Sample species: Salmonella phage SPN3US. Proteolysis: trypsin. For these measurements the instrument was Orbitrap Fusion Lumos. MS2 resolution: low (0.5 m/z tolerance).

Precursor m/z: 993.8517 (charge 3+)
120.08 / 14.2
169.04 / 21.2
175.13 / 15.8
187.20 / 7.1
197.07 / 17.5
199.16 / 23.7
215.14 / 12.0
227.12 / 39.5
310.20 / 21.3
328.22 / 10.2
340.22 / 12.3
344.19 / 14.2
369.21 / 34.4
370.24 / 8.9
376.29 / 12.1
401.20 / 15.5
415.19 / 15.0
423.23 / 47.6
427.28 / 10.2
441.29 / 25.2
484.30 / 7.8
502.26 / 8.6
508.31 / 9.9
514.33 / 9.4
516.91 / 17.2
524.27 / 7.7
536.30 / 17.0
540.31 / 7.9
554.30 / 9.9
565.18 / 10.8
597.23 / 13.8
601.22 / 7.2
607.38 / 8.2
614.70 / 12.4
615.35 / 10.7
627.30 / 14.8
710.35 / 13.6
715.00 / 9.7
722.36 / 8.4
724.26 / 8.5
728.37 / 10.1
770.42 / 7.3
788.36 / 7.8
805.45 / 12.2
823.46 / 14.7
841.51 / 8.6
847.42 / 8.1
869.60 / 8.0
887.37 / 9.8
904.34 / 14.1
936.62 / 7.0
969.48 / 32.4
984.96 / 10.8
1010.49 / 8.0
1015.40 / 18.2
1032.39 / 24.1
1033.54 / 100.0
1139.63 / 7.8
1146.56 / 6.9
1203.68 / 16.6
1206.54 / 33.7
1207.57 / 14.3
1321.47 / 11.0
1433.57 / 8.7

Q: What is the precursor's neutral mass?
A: The m/z less the proton mass (1.00728), all multiplied by 3, is 2978.533 Da.

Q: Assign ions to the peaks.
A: y1+ at 175.13; y3+ at 369.21; y7+ at 847.42; y8+ at 1010.49; y10+ at 1206.54; y11+ at 1321.47; b4+ at 484.30; b8+ at 904.34; b9+ at 1032.39; b9++ at 516.91; b11++ at 614.70; b13++ at 724.26; y6-H2O+ at 728.37; b7-NH3+ at 788.36; b9-NH3+ at 1015.40; b13-H2O++ at 715.00; b10++ or y5-H2O+ at 565.18; b16++ or b8-NH3+ at 887.37; imm F at 120.08; y3+ 13C at 370.24; y10+ 13C at 1207.57

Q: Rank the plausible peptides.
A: QAFHSSFVQPVFAVLDPVYTYTLPPR
Confidence in the match: very strong
Alternative assignments: none

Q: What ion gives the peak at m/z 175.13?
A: m/z 175.13 represents y1+, namely the last residue (R), charge 1+.

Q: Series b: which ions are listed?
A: b4, b8, b9, b11 and b13.